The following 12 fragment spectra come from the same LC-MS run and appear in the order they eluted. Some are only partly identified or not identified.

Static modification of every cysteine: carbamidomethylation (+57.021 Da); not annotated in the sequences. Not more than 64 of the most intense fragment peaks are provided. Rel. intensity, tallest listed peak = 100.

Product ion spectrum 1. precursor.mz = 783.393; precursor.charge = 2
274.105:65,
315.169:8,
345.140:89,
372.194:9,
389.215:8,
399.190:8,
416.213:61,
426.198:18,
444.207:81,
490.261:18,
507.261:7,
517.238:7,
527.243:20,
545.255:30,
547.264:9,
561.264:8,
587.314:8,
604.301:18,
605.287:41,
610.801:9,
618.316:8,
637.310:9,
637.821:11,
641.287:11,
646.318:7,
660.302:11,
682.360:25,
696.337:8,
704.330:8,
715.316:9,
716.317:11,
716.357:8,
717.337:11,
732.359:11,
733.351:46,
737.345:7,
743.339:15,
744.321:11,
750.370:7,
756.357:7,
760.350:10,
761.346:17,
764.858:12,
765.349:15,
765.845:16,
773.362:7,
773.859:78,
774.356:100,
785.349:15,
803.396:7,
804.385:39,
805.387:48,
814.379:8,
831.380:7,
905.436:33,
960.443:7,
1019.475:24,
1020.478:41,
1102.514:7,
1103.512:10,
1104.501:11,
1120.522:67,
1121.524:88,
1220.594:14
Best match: SDKKQEITETGAMK - 90%
Calculated monoisotopic mass: 1564.7767 Da
Assigned peaks:
m/z 507.261: y5
m/z 737.345: y7
m/z 618.316: y11++
m/z 682.360: y12++
m/z 587.314: b5
m/z 716.357: b6

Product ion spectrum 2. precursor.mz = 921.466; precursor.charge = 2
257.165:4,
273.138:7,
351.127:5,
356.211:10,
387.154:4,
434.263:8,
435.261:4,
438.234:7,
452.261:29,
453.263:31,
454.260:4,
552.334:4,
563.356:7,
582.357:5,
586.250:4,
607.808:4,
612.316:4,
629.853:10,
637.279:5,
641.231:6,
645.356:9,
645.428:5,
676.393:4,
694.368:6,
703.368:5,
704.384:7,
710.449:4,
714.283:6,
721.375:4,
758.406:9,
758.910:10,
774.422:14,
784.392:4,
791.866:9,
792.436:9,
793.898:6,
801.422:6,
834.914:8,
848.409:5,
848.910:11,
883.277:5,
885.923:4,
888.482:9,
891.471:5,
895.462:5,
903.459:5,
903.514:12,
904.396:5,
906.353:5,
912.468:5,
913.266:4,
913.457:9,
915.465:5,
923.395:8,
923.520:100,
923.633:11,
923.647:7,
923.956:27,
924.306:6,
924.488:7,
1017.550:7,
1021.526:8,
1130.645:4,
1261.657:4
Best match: YYQEEIKKDQEQIK - 90%
Calculated monoisotopic mass: 1840.9207 Da
Assigned peaks:
m/z 645.356: y5
m/z 888.482: y7
m/z 629.853: y10++
m/z 694.368: y11++
m/z 758.406: y12++
m/z 791.866: b12++
m/z 848.409: b13++
m/z 912.468: precursor-H2O++
m/z 758.910: y12++ iso1

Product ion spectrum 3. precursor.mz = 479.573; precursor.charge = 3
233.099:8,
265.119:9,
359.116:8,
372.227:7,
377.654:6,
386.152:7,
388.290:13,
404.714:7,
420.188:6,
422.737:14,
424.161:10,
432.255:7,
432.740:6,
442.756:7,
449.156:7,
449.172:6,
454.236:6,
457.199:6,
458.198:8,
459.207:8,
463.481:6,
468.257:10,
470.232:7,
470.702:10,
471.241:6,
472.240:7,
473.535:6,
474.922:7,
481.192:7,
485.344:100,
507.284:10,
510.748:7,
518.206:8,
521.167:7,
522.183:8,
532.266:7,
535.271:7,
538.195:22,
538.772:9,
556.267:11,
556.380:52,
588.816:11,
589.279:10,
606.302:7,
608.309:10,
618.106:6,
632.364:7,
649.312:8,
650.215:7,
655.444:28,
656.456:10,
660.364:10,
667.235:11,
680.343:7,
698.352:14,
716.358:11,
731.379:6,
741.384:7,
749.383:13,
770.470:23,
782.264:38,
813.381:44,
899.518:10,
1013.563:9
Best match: MEYNEDVAPLKK - 99%
Calculated monoisotopic mass: 1435.7017 Da
Assigned peaks:
m/z 388.290: y3
m/z 485.344: y4
m/z 556.380: y5
m/z 655.444: y6
m/z 770.470: y7
m/z 899.518: y8
m/z 1013.563: y9
m/z 507.284: y9++
m/z 588.816: y10++
m/z 538.195: b4
m/z 667.235: b5
m/z 782.264: b6
m/z 521.167: b4-NH3
m/z 650.215: b5-NH3
m/z 359.116: internal-NED
m/z 522.183: internal-YNED

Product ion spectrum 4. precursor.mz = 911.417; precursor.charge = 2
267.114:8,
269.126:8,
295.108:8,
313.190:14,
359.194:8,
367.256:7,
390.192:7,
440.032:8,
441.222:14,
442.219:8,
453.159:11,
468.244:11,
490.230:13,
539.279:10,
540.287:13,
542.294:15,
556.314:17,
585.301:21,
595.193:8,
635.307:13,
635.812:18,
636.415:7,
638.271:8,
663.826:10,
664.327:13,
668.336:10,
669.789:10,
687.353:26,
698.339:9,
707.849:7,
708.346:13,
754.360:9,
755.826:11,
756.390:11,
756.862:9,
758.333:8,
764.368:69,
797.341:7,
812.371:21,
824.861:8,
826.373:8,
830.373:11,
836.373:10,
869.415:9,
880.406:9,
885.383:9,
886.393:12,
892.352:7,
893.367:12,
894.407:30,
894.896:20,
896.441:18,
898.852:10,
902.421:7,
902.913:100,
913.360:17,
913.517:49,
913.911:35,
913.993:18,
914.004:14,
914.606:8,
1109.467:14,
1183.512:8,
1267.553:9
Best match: YMNSGPGNASGVFVHER - 90%
Calculated monoisotopic mass: 1820.8264 Da
Assigned peaks:
m/z 441.222: y3
m/z 540.287: y4
m/z 687.353: y5
m/z 635.307: y12++
m/z 663.826: y13++
m/z 764.368: y15++
m/z 295.108: b2
m/z 892.352: b9
m/z 698.339: y14-H2O++
m/z 267.114: a2
m/z 902.421: precursor-H2O++
m/z 902.913: precursor-NH3++
m/z 635.812: y12++ iso1
m/z 664.327: y13++ iso1

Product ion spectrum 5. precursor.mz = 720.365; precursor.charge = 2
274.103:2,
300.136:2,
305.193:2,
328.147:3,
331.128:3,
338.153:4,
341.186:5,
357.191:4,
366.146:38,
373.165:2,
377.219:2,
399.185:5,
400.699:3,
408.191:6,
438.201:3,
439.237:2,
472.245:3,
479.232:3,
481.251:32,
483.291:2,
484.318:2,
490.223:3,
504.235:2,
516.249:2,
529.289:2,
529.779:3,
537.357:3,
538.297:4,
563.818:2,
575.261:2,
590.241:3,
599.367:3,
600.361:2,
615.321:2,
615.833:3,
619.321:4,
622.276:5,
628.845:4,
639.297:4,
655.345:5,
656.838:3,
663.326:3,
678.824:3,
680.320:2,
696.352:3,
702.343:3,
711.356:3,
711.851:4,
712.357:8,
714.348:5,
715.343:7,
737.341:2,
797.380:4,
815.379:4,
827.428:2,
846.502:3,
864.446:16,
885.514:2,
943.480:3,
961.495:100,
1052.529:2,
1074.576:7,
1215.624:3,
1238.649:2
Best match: MAYLPPKDFETK - 90%
Calculated monoisotopic mass: 1438.7166 Da
Assigned peaks:
m/z 639.297: y5
m/z 864.446: y7
m/z 961.495: y8
m/z 481.251: y8++
m/z 1074.576: y9
m/z 619.321: y10++
m/z 366.146: b3
m/z 479.232: b4
m/z 622.276: y5-NH3
m/z 943.480: y8-H2O
m/z 472.245: y8-H2O++
m/z 338.153: a3
m/z 711.356: precursor-H2O++
m/z 711.851: precursor-NH3++

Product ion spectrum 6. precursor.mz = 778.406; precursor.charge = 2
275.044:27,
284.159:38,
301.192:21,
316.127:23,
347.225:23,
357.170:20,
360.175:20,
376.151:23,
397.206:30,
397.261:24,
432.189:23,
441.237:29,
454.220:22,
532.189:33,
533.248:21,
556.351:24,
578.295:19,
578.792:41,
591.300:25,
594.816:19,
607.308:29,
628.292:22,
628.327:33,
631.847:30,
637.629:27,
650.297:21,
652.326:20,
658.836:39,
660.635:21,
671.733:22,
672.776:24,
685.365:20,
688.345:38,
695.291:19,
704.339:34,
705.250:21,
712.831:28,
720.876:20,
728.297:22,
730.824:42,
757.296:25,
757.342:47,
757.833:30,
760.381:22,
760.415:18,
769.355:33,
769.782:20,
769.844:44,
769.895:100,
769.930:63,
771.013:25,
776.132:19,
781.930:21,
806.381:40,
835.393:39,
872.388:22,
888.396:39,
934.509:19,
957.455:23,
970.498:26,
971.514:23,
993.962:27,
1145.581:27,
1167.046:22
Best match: STLVNAM[+15.9949]EPSLHLK - 60%
Assigned peaks:
m/z 397.261: y3
m/z 970.498: y8
m/z 578.295: y10++
m/z 284.159: b3-H2O
m/z 769.895: precursor-NH3++

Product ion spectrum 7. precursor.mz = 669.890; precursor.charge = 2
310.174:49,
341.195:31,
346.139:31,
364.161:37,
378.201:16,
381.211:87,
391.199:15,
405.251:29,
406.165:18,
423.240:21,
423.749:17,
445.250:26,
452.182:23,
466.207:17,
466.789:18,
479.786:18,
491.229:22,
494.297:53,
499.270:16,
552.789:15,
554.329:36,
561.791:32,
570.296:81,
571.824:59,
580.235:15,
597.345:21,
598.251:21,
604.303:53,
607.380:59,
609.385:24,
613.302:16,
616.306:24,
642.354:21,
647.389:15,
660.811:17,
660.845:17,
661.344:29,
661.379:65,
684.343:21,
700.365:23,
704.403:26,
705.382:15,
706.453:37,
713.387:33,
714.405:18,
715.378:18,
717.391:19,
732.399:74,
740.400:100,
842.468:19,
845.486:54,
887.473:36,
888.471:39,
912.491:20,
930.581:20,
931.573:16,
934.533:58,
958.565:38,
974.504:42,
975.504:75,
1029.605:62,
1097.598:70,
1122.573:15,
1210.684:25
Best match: KLYNNVILAYK - 99%
Calculated monoisotopic mass: 1337.7707 Da
Assigned peaks:
m/z 310.174: y2
m/z 381.211: y3
m/z 494.297: y4
m/z 607.380: y5
m/z 706.453: y6
m/z 934.533: y8
m/z 1097.598: y9
m/z 1210.684: y10
m/z 405.251: b3
m/z 732.399: b6
m/z 845.486: b7
m/z 423.240: b7++
m/z 958.565: b8
m/z 479.786: b8++
m/z 1029.605: b9
m/z 616.306: b5-NH3
m/z 714.405: b6-H2O
m/z 715.378: b6-NH3
m/z 704.403: a6
m/z 661.379: precursor-NH3++
m/z 391.199: internal-LYN
Looks chimeric with: DTFSFAVAGTHGK, 2+, precursor 669.32. Ions: y3 341.195, y6 570.296, b5 598.251, y8 740.400, y9 887.473, y10 974.504

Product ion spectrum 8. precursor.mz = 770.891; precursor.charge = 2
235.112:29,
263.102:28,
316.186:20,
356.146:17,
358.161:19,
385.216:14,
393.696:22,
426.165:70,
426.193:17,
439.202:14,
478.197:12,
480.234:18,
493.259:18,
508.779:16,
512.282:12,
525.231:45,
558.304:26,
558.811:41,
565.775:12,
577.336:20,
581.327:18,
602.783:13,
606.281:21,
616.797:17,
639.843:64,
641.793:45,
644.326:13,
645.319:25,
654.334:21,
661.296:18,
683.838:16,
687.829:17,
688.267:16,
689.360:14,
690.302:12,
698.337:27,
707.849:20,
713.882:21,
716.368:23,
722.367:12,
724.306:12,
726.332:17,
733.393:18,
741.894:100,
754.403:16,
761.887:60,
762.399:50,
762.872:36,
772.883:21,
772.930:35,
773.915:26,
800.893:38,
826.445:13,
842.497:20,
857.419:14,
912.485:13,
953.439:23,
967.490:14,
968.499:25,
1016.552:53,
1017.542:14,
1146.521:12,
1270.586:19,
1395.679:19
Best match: DFYVNTFKEHLK - 90%
Calculated monoisotopic mass: 1539.7722 Da
Protein: AraC family transcriptional regulator (NU08_1479, A0A444W1N1)
Assigned peaks:
m/z 1016.552: y8
m/z 508.779: y8++
m/z 639.843: y10++
m/z 263.102: b2
m/z 426.165: b3
m/z 525.231: b4
m/z 761.887: precursor-H2O++

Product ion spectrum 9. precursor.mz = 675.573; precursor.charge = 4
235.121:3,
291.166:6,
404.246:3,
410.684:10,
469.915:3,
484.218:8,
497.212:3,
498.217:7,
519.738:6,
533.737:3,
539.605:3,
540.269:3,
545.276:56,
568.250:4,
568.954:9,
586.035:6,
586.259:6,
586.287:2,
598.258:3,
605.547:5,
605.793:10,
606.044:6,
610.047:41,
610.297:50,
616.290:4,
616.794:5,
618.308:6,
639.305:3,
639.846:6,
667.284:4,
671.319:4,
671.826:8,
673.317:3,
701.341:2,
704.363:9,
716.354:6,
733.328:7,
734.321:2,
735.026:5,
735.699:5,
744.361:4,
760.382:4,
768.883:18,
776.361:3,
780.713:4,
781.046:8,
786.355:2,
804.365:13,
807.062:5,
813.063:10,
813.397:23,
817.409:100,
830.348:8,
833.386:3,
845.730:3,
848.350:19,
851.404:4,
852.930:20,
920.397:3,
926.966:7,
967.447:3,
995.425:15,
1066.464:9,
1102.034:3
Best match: FDPHTSYFAPEEKDRFDVNISGK - 99%
Calculated monoisotopic mass: 2698.2663 Da
Assigned peaks:
m/z 291.166: y3
m/z 404.246: y4
m/z 639.846: y11++
m/z 704.363: y12++
m/z 469.915: y12+++
m/z 768.883: y13++
m/z 817.409: y14++
m/z 545.276: y14+++
m/z 852.930: y15++
m/z 568.954: y15+++
m/z 701.341: y18+++
m/z 1102.034: y19++
m/z 735.026: y19+++
m/z 780.713: y20+++
m/z 813.063: y21+++
m/z 610.047: y21++++
m/z 851.404: y22+++
m/z 497.212: b4
m/z 598.258: b5
m/z 848.350: b7
m/z 995.425: b8
m/z 498.217: b8++
m/z 1066.464: b9
m/z 533.737: b9++
m/z 760.382: y13-NH3++
m/z 667.284: b6-H2O
m/z 830.348: b7-H2O
m/z 671.319: precursor-NH3++++
m/z 586.259: internal-PHTSY
m/z 733.328: internal-PHTSYF
m/z 610.297: y21++++ iso1
m/z 781.046: y20+++ iso1
m/z 813.397: y21+++ iso1

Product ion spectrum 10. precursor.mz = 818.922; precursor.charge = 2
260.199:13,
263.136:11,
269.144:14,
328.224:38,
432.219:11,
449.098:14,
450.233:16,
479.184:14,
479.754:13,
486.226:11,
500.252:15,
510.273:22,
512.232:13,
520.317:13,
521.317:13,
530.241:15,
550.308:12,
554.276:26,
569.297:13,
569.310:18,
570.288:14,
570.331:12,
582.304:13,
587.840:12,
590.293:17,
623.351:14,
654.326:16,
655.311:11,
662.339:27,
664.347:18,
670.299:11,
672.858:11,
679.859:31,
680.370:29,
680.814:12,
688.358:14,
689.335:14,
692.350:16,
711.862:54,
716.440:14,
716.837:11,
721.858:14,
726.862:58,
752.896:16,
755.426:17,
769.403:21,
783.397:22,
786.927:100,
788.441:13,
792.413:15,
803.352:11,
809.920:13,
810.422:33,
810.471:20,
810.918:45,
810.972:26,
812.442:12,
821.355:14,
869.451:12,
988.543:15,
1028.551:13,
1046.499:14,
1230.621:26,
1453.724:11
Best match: TIIMATHDYALLM[+15.9949]K - 85%; else TILMATHDYALLM[+15.9949]K - 15%
These differ only by I and L, which have the same mass.
Calculated monoisotopic mass: 1635.8364 Da
Assigned peaks (top candidate):
m/z 520.317: y4
m/z 869.451: y7
m/z 554.276: y9++
m/z 711.862: y12++
m/z 328.224: b3
m/z 1046.499: b9
m/z 1230.621: b11
m/z 679.859: y12-CH4SO++
m/z 786.927: precursor-CH4SO++
m/z 809.920: precursor-H2O++

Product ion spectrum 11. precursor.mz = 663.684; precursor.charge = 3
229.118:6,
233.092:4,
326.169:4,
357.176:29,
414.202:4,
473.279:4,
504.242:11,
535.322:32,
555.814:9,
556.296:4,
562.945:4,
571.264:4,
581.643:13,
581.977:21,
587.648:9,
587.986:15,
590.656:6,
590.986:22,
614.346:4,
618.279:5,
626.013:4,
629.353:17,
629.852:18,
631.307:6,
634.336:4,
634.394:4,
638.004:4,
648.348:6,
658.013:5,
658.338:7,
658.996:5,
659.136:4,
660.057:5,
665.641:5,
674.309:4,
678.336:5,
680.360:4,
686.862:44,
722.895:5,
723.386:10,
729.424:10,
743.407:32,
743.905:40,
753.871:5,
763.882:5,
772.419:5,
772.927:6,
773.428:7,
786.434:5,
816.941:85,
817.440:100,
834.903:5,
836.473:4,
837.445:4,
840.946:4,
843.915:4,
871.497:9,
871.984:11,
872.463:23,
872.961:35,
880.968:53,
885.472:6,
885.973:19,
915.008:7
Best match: DLQFLDFGSGFKVPYKK - 99%
Calculated monoisotopic mass: 1988.0407 Da
Protein: Diaminopimelate decarboxylase (lysA, A0ABY0LP54)
Assigned peaks:
m/z 535.322: y4
m/z 634.394: y5
m/z 555.814: y10++
m/z 629.353: y11++
m/z 686.862: y12++
m/z 743.407: y13++
m/z 816.941: y14++
m/z 880.968: y15++
m/z 587.648: y15+++
m/z 229.118: b2
m/z 357.176: b3
m/z 504.242: b4
m/z 678.336: b12++
m/z 872.463: y15-NH3++
m/z 658.013: precursor-NH3+++
m/z 587.986: y15+++ iso1
m/z 629.852: y11++ iso1
m/z 743.905: y13++ iso1
m/z 817.440: y14++ iso1
m/z 872.961: y15-NH3++ iso1

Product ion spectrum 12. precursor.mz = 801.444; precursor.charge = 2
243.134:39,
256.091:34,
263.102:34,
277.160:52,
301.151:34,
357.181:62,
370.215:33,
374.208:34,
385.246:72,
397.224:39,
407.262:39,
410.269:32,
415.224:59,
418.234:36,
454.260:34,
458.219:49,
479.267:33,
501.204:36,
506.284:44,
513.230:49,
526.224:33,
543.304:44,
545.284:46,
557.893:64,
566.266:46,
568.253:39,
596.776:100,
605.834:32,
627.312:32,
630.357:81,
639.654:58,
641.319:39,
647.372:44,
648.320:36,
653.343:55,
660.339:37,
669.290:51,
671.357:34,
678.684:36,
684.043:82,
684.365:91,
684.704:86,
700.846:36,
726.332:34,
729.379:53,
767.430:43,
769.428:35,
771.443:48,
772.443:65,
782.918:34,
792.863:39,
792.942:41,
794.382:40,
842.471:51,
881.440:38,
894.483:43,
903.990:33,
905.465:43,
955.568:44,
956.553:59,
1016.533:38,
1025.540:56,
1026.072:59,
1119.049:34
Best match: GKDLMLLAIGESIEL - 90%
Calculated monoisotopic mass: 1600.8746 Da
Assigned peaks:
m/z 301.151: b3
m/z 545.284: b5
m/z 771.443: b7
m/z 842.471: b8
m/z 955.568: b9
m/z 243.134: y2-H2O
m/z 605.834: b12-H2O++
m/z 792.942: precursor-NH3++

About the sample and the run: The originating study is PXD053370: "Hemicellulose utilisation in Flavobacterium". The sample under study is from Flavobacterium sp. F52. Sample conditions: strain: DSM2064 (UW101); material: whole cells; medium: minimal A medium with glucose. Digestion of the proteins employed trypsin. The peptides were measured on Orbitrap Fusion.